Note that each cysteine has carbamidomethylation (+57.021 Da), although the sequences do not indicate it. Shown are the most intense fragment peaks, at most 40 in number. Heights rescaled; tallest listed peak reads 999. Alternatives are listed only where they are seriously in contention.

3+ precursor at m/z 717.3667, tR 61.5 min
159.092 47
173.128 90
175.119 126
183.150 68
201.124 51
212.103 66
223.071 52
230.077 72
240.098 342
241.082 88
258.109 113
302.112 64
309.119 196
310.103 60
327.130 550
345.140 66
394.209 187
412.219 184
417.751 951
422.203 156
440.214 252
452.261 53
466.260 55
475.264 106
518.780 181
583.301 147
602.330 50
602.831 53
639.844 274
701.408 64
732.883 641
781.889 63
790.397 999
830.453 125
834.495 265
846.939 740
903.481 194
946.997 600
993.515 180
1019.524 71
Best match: EQSLIDWLESN(deam)NRLIYR
Probability correct: 0.98
Modifications: deamidation on N11
Chemical formula: C95H148N26O31
Intensity explained: 82%
Bond coverage: 11 of 16
Source protein: Ssl0242 protein (ssl0242, P74470)
Protein positions: 23-39
Taxon: Synechocystis sp.
Matched peaks: 159.092 (Imm-W), 173.128 (internal SL-CO), 175.119 (y1), 201.124 (internal SL), 230.077 (internal N(deam)N), 240.098 (b2-H2O), 241.082 (b2-NH3), 258.109 (b2), 302.112 (internal DW), 327.130 (b3-H2O), 345.140 (b3), 417.751 (y6(2+)), 440.214 (b4-H2O), 475.264 (y7(2+)), 518.780 (y8(2+)), 583.301 (y9(2+)), 639.844 (y10(2+)), 732.883 (y11(2+)), 781.889 (y12-NH3(2+)), 790.397 (y12(2+)), 834.495 (y6), 846.939 (y13(2+)), 903.481 (y14(2+)), 946.997 (y15(2+)), 1019.524 (y8-NH3)

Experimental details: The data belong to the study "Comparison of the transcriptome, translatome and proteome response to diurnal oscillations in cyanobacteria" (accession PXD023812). The sample was taken from Synechocystis sp. PCC 6803 substr. GT-I. Bead-beating lysis in 8 M urea/TEAB, DTT/CAA reduction-alkylation, Lys-C then trypsin digestion, C18 Sep-Pak cleanup; nanoLC on 50 cm C18 column, 90 min gradient, Q Exactive HF data-dependent Top 8 acquisition. The sample: strain: PCC 6803 substrain GT-I; material: cells; medium: BG-11; setting: turbidostat photobioreactor, artificial day-night light regime, 7% CO2. The digestion used trypsin. The instrument was Q Exactive HF, and the fragmentation method was HCD.